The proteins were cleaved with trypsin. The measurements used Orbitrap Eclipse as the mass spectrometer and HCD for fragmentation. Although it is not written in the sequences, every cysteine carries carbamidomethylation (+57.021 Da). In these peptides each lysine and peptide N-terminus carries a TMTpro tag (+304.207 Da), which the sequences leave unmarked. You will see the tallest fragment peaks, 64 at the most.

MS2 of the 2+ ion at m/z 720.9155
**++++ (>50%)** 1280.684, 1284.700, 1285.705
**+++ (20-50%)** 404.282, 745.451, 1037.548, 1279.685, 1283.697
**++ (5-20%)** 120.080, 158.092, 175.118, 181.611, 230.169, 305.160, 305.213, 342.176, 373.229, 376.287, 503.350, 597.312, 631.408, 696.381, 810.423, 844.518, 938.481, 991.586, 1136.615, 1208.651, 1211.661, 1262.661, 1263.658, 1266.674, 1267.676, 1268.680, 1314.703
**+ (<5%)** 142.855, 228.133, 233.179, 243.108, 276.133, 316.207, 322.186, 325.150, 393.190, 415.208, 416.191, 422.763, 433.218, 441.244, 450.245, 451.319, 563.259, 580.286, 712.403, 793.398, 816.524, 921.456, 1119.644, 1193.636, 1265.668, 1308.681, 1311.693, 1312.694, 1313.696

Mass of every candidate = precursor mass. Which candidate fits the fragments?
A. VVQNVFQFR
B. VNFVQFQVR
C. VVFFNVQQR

A = VVQNVFQFR. Ion matches (b and y): 15 for A, 3 for B and 5 for C.

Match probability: 0.99
Fragment ions: 404.282 b1; 1037.548 y8; 745.451 b4; 175.118 y1; 844.518 b5; 503.350 b2; 376.287 a1; 938.481 y7; 305.213 tag ion; 342.176 int(VQN); 631.408 b3; 991.586 b6; 810.423 y6; 305.160 y2-NH3; 597.312 y4; 120.080 immonium F; 696.381 y5; 158.092 y1-NH3; 712.403 precursor-NH3(2+); 322.186 y2; 793.398 y6-NH3; 450.245 y3; 1119.644 b7; 433.218 y3-NH3; 441.244 int(VQNV); 580.286 y4-NH3; 816.524 a5; 921.456 y7-NH3